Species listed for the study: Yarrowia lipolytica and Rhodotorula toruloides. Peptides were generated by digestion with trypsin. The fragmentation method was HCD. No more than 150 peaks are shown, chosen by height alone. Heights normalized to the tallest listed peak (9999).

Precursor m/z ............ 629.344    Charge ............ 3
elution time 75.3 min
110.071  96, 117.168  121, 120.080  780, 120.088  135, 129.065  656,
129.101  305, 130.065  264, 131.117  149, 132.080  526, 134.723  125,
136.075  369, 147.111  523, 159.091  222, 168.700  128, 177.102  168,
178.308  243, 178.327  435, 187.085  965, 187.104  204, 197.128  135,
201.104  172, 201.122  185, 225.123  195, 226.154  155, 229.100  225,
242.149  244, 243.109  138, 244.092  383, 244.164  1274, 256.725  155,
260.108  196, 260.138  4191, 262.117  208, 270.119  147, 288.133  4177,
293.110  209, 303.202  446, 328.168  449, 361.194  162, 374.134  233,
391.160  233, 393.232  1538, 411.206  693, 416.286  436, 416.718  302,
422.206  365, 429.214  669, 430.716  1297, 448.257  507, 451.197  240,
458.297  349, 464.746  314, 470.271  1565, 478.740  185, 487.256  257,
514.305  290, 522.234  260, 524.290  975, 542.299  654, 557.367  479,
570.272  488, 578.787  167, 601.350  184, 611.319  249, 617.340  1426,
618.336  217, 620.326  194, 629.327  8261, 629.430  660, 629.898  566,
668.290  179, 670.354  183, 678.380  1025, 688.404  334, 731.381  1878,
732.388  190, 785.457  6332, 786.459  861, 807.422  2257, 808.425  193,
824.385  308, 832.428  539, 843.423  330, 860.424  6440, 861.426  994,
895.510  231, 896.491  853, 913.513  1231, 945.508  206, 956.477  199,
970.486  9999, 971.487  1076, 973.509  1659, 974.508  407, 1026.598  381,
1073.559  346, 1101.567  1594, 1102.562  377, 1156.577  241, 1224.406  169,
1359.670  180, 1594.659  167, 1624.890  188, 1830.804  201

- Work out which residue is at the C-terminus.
  Residue: lysine (K).

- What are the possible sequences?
  REAIFNELQPMVTIPK
Est. probability: 99%
Close rivals: n/a

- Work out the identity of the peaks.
  120.080 imm F, 129.101 y1-H2O, 147.111 y1, 201.104 internal PM-CO, 201.122 internal VT, 226.154 y2-H2O, 229.100 internal PM, 242.149 internal LQ, 244.092 internal NE, 244.164 y2, 262.117 internal FN, 328.168 internal PMV, 391.160 internal FNE, 393.232 y7^2, 422.206 b7-NH3^2, 429.214 internal PMVT, 430.716 b7^2, 448.257 y8-H2O^2, 458.297 y4, 470.271 b4, 478.740 b8-NH3^2, 487.256 b8^2, 542.299 internal PMVTI, 557.367 y5, 617.340 b5, 688.404 y6, 731.381 b6, 732.388 b6 13C, 785.457 y7, 786.459 y7 13C, 832.428 a7, 860.424 b7, 861.426 b7 13C, 895.510 y8-H2O, 896.491 y8-NH3, 913.513 y8, 945.508 a8, 956.477 b8-NH3, 973.509 b8, 974.508 b8 13C, 1026.598 y9, 1101.567 b9, 1102.562 b9 13C

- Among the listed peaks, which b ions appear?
  b4, b5, b6, b7, b8 and b9.

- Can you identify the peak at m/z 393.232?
  At m/z 393.232 the ion is y7^2, which denotes the last 7 residues (PMVTIPK), charge 2+.

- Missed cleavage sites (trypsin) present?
  The number of missed sites is 1: after R1.

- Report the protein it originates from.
  FGENESH: predicted gene_16.44 protein (FGENESH: predicted gene_16.44, A0A0K3CR26, Rhodotorula toruloides), residues 735 to 750.